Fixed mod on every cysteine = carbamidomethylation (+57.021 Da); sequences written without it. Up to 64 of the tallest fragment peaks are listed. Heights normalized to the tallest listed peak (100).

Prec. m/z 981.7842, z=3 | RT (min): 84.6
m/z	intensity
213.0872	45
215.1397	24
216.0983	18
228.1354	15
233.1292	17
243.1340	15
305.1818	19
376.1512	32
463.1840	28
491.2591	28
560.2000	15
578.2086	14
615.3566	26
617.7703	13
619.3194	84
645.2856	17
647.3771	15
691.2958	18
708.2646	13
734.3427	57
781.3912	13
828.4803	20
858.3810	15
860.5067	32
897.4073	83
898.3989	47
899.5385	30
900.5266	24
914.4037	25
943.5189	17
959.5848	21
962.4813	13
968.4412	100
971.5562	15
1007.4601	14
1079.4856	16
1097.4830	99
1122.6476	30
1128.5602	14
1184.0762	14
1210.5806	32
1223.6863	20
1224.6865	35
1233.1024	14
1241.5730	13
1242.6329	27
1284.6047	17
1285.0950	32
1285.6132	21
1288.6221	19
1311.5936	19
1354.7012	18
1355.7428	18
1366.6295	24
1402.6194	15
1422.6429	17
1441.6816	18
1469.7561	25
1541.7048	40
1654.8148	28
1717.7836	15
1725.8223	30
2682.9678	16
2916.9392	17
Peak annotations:
| m/z | ion |
|---|---|
| 968.44 | y9 |
| 1097.48 | y10 |
| 619.32 | y6 |
| 897.41 | y8 |
| 734.34 | y7 |
| 213.09 | b2 |
| 1541.70 | y14 |
| 1210.58 | y11 |
| 376.15 | b3 |
| 1725.82 | y16 |
| 491.26 | y5 |
| 463.18 | b4 |
| 1654.81 | y15 |
| 215.14 | int(LT) |
| 1311.59 | y12 |
| 691.30 | b6 |
| 1422.64 | y13-H2O |
| 1284.60 | y23²⁺ |
| 645.29 | b11²⁺ |
| 1079.49 | y10-H2O |
| 858.38 | b15-H2O²⁺ |
| 243.13 | int(LE) |
| 560.20 | b5-H2O |
| 1402.62 | b12 |
| 578.21 | b5 |
Top candidate: DPYSDLENFHALTETLEAYDQGTSAR - 0.99
PTMs: none | Chemical formula: C127H187N33O48 | Calculated monoisotopic mass: 2942.3206 Da | Precursor error: +3.4 ppm | Bonds covered: 16 of 25 | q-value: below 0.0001 | Order taken from the database: D1-P2, E7-H10, T13-E14, G22-R26
Probably mixed in: IGGTYDMTYVTLDILSAK (2+, m/z 981.00): b3 228.14, y3 305.18, y8 860.51, y9 959.58, y10 1122.65, y11 1223.69, y13 1469.76

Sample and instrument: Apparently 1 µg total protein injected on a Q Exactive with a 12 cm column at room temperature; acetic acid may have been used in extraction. Digestion protease: trypsin. Note that fragmentation was by HCD.